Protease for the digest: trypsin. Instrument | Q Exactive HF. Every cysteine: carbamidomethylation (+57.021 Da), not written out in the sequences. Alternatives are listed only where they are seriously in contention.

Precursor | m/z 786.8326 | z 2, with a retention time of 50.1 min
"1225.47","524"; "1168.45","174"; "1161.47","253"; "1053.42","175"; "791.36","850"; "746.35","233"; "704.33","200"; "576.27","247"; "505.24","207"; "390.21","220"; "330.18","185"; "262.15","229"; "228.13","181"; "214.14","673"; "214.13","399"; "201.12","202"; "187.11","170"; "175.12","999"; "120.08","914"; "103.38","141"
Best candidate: LSFGDDM(ox)SQADQSR
How sure: 0.99
Mods: oxidation on M7; Formula: C62H97N19O27S; Monoisotopic mass: 1571.6522 Da; Precursor error: -1.0 ppm; Explained intensity: 75%; Bonds covered: 11 of 13; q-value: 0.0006; From protein: Collagenase 3 (MMP13, A0A2B4SM34); Location: 120-133; Neutral mass: 1571.651 Da; Cleavage: one end was not made by the enzyme
Assignments:
imm. F: 120.08
y1+: 175.12
b2+: 201.12
y2+: 262.15
b3-H2O+: 330.18
y3+: 390.21
y4+: 505.24
y5+: 576.27
y6+: 704.33
y7+: 791.36
y9+: 1053.42
y11-CH4SO+: 1161.47
y10+: 1168.45
y11+: 1225.47